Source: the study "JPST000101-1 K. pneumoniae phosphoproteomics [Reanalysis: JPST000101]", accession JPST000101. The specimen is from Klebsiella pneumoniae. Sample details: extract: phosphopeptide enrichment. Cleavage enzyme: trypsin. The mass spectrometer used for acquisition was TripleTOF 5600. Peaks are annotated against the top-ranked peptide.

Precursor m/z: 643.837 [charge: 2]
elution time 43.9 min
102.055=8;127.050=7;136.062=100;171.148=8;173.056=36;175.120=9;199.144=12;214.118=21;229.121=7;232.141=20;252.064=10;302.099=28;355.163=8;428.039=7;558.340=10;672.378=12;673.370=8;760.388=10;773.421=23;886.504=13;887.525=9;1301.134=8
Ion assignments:
y1 +R: 175.12
y2 +G: 232.14
y6: 558.34
y7 +N: 672.38
y8 +T: 773.42
y9 +L: 886.50
b2 +GD: 173.06
b3 +E: 302.10
int(EV): 229.12
E immonium: 102.06
Sequence: GDEVLTNGGLVGR
Chance of being right: 99%
Could also be: none
PTMs: none; Formula: C53H91N17O20; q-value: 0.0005; Neutral mass: 1285.659 Da; Residues whose order the peaks leave open: G1-D2, G8-V11